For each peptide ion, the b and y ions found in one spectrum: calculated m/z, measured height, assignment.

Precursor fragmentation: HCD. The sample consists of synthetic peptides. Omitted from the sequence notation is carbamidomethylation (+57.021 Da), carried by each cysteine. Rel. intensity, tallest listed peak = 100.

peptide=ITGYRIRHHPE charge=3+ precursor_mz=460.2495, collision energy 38
148.060 4 = y1
215.139 4 = b2
245.113 100 = y2
382.172 6 = y3
430.759 6 = b7++
472.762 1 = y7++
499.288 6 = b8++
519.231 2 = y4
567.818 12 = b9++
582.805 25 = y9++
591.325 2 = b5
633.329 80 = y10++
675.332 1 = y5
788.416 2 = y6
860.510 3 = b7
997.569 3 = b8

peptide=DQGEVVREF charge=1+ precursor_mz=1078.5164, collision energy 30
244.093 8 = b2
301.114 3 = b3
430.157 13 = b4
451.230 2 = y3
529.225 8 = b5
550.298 2 = y4
628.294 2 = b6
649.367 12 = y5
784.395 10 = b7
835.431 3 = y7
913.437 7 = b8
963.489 100 = y8

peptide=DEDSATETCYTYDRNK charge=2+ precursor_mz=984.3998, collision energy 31
245.077 53 = b2
261.156 10 = y2
360.104 57 = b3
417.257 63 = y3
447.136 31 = b4
518.173 17 = b5
532.284 18 = y4
610.772 12 = y9++
619.221 22 = b6
695.347 31 = y5
725.817 36 = y11++
761.336 28 = y12++
796.395 49 = y6
804.852 56 = y13++
862.365 29 = y14++
926.886 13 = y15++
959.458 41 = y7
1119.489 57 = y8
1220.536 100 = y9
1349.579 54 = y10
1450.627 68 = y11
1521.664 17 = y12

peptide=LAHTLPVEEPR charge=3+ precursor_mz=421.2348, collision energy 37
136.589 2 = y2++
175.119 25 = y1
268.663 1 = b5++
272.172 100 = y2
317.190 2 = b6++
322.187 13 = b3
363.693 2 = y6++
401.214 12 = y3
423.235 21 = b4
530.257 51 = y4
536.319 19 = b5
629.325 14 = y5
633.372 2 = b6
726.378 7 = y6

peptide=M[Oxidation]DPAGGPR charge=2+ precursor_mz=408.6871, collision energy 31
175.119 12 = y1
263.070 17 = b2
272.172 4 = y2
277.656 26 = y6++
329.193 3 = y3
386.215 27 = y4
457.252 32 = y5
554.305 100 = y6
669.331 5 = y7

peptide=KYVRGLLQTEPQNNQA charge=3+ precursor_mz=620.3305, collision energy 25
218.114 10 = y2
332.156 5 = y3
359.224 2 = b6++
415.766 4 = b7++
446.199 2 = y4
479.795 13 = b8++
530.319 9 = b9++
594.840 100 = b10++
643.367 8 = b11++
671.311 8 = y6
707.396 51 = b12++
717.441 1 = b6
764.418 35 = b13++
821.439 32 = b14++
830.525 3 = b7
885.468 3 = b15++
958.583 2 = b8
1188.674 6 = b10

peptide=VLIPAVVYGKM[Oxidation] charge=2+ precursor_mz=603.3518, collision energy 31
166.053 5 = y1
213.160 100 = b2
294.148 4 = y2
326.244 8 = b3
351.170 13 = y3
440.733 60 = y8++
497.276 11 = y9++
514.233 21 = y4
613.301 16 = y5
712.370 12 = y6
783.407 7 = y7
880.460 70 = y8
993.544 6 = y9

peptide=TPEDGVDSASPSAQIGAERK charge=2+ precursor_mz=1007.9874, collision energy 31
199.108 14 = b2
303.214 16 = y2
328.150 11 = b3
432.257 2 = y3
443.177 24 = b4
500.199 13 = b5
503.294 5 = y4
560.315 37 = y5
599.267 22 = b6
651.344 6 = y13++
673.399 17 = y6
708.857 5 = y14++
714.294 40 = b7
786.902 35 = y16++
801.326 4 = b8
801.458 14 = y7
844.416 17 = y17++
908.937 14 = y18++
934.935 5 = b19++
957.464 25 = y19++
1056.580 100 = y10
1143.612 54 = y11
1214.649 22 = y12
1301.681 42 = y13
1342.576 2 = b14
1416.708 39 = y14
1455.660 5 = b15
1515.776 4 = y15
1572.798 9 = y16

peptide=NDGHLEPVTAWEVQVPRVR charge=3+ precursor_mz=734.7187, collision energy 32
175.119 9 = y1
230.077 5 = b2
274.187 1 = y2
424.158 23 = b4
427.272 7 = y7++
491.793 2 = y8++
527.341 7 = y4
537.242 11 = b5
584.833 4 = y9++
620.352 5 = y10++
626.410 3 = y5
666.284 17 = b6
670.875 6 = y11++
720.410 4 = y12++
754.468 4 = y6
768.936 100 = y13++
833.457 48 = y14++
853.537 5 = y7
862.405 2 = b8
889.999 53 = y15++
958.529 6 = y16++
982.579 3 = y8
987.039 4 = y17++
1034.490 3 = b10
1168.659 3 = y9
1220.569 1 = b11
1239.696 1 = y10
1340.743 2 = y11
1349.612 1 = b12

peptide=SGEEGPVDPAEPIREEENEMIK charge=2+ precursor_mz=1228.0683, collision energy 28
260.197 7 = y2
391.237 14 = y3
656.289 7 = b7
771.316 86 = b8
842.914 93 = y14++
998.488 7 = y17++
1026.999 29 = y18++
1032.953 14 = b19++
1068.448 14 = b11
1091.520 14 = y19++
1098.474 14 = b20++
1155.016 14 = b21++
1387.689 21 = y11
1684.821 100 = y14

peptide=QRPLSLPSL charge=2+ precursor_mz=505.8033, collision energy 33
132.102 6 = y1
219.134 13 = y2
285.167 9 = b2
291.672 1 = b5++
316.187 57 = y3
348.214 2 = b6++
396.740 3 = b7++
429.271 2 = y4
495.304 3 = b4
582.336 30 = b5
695.420 100 = b6
879.505 8 = b8

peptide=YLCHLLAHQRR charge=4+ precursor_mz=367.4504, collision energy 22
175.119 2 = y1
277.155 3 = b2
287.626 1 = b4++
298.519 2 = y7+++
298.672 1 = y4++
334.191 8 = y5++
344.205 13 = y8+++
390.733 21 = y6++
397.549 100 = y9+++
435.244 99 = y10+++
447.275 24 = y7++
515.805 36 = y8++
574.244 2 = b4
595.820 11 = y9++